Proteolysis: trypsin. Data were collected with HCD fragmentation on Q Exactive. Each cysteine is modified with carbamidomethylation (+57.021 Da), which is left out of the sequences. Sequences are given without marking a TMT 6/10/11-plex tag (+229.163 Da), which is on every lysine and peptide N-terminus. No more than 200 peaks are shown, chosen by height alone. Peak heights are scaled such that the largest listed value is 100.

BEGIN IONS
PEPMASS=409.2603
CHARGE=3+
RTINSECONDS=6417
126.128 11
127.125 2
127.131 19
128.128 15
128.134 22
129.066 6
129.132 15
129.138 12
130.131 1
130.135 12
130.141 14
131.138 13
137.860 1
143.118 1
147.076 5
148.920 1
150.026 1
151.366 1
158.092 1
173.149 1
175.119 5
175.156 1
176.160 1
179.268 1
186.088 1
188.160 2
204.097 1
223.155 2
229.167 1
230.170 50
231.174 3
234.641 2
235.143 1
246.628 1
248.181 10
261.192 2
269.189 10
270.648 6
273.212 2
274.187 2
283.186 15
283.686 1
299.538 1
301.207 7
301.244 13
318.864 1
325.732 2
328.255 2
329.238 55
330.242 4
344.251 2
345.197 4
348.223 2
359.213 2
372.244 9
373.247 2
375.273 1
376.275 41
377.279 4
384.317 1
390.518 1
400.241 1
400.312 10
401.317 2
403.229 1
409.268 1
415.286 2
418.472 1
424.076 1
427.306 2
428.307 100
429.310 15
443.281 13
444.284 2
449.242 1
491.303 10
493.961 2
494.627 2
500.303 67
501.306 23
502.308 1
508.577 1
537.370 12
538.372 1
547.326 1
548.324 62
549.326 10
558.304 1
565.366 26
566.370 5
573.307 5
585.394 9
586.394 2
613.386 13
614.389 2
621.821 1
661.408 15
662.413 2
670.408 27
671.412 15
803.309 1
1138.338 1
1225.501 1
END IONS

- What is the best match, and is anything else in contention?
  VVHLGDK
How sure: confident

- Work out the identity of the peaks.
  126.128 → reporter
127.125 → reporter
127.131 → reporter
128.128 → reporter
128.134 → reporter
129.132 → reporter
129.138 → reporter
130.131 → reporter
130.135 → reporter
130.141 → reporter
131.138 → reporter
230.170 → tag ion
231.174 → tag ion isotope
283.186 → b3²⁺
283.686 → b3²⁺ isotope
301.244 → a1
329.238 → b1
330.242 → b1 isotope
376.275 → y1
377.279 → y1 isotope
400.312 → a2
401.317 → a2 isotope
428.307 → b2
429.310 → b2 isotope
491.303 → y2
537.370 → a3
538.372 → a3 isotope
548.324 → y3
549.326 → y3 isotope
565.366 → b3
566.370 → b3 isotope
613.386 → parent²⁺
661.408 → y4
662.413 → y4 isotope

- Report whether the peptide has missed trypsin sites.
  Missed sites: 0.

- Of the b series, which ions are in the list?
  b1, b2 and b3.